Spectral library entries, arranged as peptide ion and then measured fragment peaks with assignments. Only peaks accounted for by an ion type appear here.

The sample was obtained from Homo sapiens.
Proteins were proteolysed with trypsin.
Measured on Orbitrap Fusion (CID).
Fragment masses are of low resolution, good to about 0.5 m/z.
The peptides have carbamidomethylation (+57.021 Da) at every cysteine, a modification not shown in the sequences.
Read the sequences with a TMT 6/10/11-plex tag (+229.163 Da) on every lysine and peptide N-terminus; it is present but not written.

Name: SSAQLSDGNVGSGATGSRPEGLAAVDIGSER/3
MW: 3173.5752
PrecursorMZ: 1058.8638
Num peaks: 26
404.24 20 b2
475.31 36 b3
561.30 353 y5
562.23 89 y5 iso1
603.31 91 b4
604.23 20 b4 iso1
716.26 49 b5
917.17 34 y9
918.27 341 b7
919.40 141 b7 iso1
931.58 77 b18++
994.06 47 y21++
1030.27 35 y10
1031.20 25 y10 iso1
1043.40 25 y22++
1044.31 86 b20++
1087.24 57 y11
1129.28 790 y24++ or b22++
1188.33 44 b10
1230.42 87 y26++
1250.28 48 b25++
1287.08 87 y27++
1299.13 82 b26-NH3++ or b26-H2O++
1308.00 999 b26++
1313.50 63 y13
1501.21 88 b30++
P(correct): 0.99